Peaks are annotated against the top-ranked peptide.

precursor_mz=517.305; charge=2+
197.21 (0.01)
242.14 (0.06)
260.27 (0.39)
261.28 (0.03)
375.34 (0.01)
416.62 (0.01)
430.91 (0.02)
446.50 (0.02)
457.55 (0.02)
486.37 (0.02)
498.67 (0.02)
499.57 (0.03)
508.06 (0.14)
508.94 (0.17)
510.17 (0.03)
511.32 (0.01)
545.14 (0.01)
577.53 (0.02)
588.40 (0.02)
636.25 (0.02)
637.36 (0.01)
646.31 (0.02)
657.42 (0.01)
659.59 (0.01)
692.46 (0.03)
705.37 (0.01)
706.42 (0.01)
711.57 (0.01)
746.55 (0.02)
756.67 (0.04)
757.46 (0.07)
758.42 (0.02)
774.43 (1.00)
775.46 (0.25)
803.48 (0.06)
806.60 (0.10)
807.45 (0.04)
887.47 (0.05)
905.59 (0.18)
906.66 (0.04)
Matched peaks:
| m/z | ion |
|---|---|
| 260.27 | y2 |
| 692.46 | y6 |
| 806.60 | y7 |
| 905.59 | y8 |
| 588.40 | b5 |
| 774.43 | b7 |
| 757.46 | b7-NH3 |
| 508.06 | parent-H2O++ |
| 758.42 | b7-NH3 isotope |
| 775.46 | b7 isotope |
| 807.45 | y7 isotope |
| 906.66 | y8 isotope |
Sequence: KVNFVADIK - secure, 99%
Modified residues: none | Monoisotopic mass: 1032.5968 Da | Matched intensity: 74% | Cleavages seen: 5 of 8 | Residues whose order the peaks leave open: F4-V5, A6-D7, I8-K9

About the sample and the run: Species in the dataset: Mus musculus and Rattus norvegicus. Recorded for this sample: material: brain plasma membrane-enriched fraction; genotype: wild type; extract: solubilised in ComplexioLyte CL-47. Protease used: trypsin. Fragment m/z values are accurate only to about 0.5.